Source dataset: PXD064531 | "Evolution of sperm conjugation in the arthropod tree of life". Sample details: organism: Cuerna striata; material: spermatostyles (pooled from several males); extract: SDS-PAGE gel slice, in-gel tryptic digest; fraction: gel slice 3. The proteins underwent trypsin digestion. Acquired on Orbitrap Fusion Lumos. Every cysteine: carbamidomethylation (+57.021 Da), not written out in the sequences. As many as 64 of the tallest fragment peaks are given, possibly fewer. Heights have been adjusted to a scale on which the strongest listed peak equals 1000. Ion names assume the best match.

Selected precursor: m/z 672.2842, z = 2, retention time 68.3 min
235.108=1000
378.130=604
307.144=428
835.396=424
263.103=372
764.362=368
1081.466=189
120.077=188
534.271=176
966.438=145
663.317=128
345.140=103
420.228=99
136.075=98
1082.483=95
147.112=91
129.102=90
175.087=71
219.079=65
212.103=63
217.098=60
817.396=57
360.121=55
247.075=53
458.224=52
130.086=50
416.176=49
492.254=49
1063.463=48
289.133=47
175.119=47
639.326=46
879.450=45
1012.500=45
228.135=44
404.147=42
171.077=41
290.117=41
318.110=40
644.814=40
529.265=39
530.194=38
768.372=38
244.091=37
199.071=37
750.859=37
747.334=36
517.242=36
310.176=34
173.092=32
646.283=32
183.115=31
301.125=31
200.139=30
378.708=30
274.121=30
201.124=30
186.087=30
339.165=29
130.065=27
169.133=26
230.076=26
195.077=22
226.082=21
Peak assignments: 129.10 y1-18 | 130.09 y1-17 | 147.11 y1 | 173.09 internal-AT | 200.14 internal-NI-28 | 219.08 internal-DM-28 | 226.08 internal-EN-18 | 228.14 internal-NI | 235.11 a2 | 244.09 internal-EN | 247.08 internal-DM | 263.10 b2 | 274.12 internal-IC | 289.13 y2-18 | 290.12 y2-17 | 307.14 y2 | 318.11 internal-DMA | 345.14 internal-TEN | 360.12 b3-18 | 378.13 b3 | 416.18 internal-ATEN | 420.23 y3 | 458.22 internal-TENI | 517.24 y4-17 | 534.27 y4 | 646.28 y5-17 | 663.32 y5 | 747.33 y6-17 | 764.36 y6 | 835.40 y7 | 966.44 y8 | 1063.46 y9-18 | 1081.47 y9
Best hit: DFDMATENICK
Match probability: 0.99
Molecular formula: C55H86N14O21S2
Calculated monoisotopic mass: 1342.5533 Da
Error: +0.4 ppm
Intensity explained: 77%
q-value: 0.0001
Order taken from the database: D1-F2